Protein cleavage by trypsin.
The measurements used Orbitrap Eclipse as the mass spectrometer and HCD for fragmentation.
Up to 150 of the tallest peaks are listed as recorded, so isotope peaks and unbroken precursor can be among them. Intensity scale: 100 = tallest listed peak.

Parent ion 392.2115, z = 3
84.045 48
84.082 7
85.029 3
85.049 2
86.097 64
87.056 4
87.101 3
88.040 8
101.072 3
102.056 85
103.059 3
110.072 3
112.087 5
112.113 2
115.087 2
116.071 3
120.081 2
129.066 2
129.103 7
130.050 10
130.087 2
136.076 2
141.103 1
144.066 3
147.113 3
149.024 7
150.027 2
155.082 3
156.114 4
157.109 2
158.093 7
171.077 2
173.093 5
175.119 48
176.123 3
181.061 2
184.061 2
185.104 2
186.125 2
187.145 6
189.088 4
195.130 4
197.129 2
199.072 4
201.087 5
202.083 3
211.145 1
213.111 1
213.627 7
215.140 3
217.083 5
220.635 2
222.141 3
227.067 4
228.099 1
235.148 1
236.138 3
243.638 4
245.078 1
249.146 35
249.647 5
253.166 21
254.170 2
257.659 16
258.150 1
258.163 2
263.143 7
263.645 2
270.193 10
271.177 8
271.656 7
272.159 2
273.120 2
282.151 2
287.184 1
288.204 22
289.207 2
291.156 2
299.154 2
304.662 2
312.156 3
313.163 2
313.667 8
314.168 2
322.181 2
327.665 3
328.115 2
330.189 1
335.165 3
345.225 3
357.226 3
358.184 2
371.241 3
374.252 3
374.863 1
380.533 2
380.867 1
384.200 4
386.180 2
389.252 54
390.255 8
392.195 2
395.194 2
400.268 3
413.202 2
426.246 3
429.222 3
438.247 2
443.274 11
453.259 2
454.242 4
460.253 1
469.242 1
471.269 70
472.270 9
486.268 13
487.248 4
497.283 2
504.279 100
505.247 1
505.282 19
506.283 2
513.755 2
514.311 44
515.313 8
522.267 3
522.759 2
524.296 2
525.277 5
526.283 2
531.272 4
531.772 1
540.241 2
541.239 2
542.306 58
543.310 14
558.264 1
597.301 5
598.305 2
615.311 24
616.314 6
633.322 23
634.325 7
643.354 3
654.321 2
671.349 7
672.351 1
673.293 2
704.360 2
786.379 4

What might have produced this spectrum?
IRSNAEDTLR
Posterior probability: 99%
Competing matches: none

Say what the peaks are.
[(84.045, "imm. E-18"), (85.049, "imm. E-18 M+1"), (86.097, "imm. L/I"), (87.056, "imm. N"), (87.101, "imm. L/I M+1"), (88.040, "imm. D"), (102.056, "imm. E"), (103.059, "imm. E M+1"), (112.087, "imm. R-17"), (157.109, "y1-18"), (158.093, "y1-17"), (173.093, "int. AE-28"), (175.119, "y1"), (176.123, "y1 M+1"), (186.125, "y3-18^2"), (187.145, "int. TL-28"), (189.088, "int. DT-28"), (195.130, "y3^2"), (197.129, "int. TL-18"), (199.072, "int. DT-18"), (201.087, "int. AE"), (202.083, "int. SN"), (215.140, "int. TL"), (217.083, "int. DT"), (227.067, "int. ED-18"), (236.138, "b4^2"), (243.638, "y4-18^2"), (245.078, "int. ED"), (253.166, "b2-17"), (254.170, "b2-17 M+1"), (263.143, "b5-17^2"), (263.645, "b5-17^2 M+1"), (270.193, "b2"), (271.177, "y2-17"), (271.656, "b5^2"), (272.159, "b5^2 M+1"), (273.120, "int. SNA"), (288.204, "y2"), (289.207, "y2 M+1"), (327.665, "b6-17^2"), (357.226, "b3"), (358.184, "int. RSN"), (371.241, "y3-18"), (389.252, "y3"), (390.255, "y3 M+1"), (429.222, "int. RSNA"), (443.274, "a4"), (453.259, "b4-18"), (454.242, "b4-17"), (471.269, "b4"), (472.270, "b4 M+1"), (486.268, "y4-18"), (487.248, "y4-17"), (504.279, "y4"), (505.282, "y4 M+1"), (506.283, "y4 M+2"), (514.311, "a5"), (515.313, "a5 M+1"), (522.267, "y9-18^2"), (522.759, "y9-17^2"), (524.296, "b5-18"), (525.277, "b5-17"), (526.283, "b5-17 M+1"), (531.272, "y9^2"), (531.772, "y9^2 M+1"), (542.306, "b5"), (543.310, "b5 M+1"), (615.311, "y5-18"), (616.314, "y5-18 M+1"), (633.322, "y5"), (634.325, "y5 M+1"), (643.354, "a6"), (654.321, "b6-17"), (671.349, "b6"), (672.351, "b6 M+1"), (704.360, "y6"), (786.379, "b7")]

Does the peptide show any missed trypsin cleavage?
1 missed: after R2.

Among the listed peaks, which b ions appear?
b2, b3, b4, b5, b6 and b7.

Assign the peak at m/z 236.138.
m/z 236.138 = b4^2; the first 4 residues (IRSN), charge 2+.

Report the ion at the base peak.
Peak at m/z 504.279, assigned y4: the last 4 residues (DTLR), charge 1+.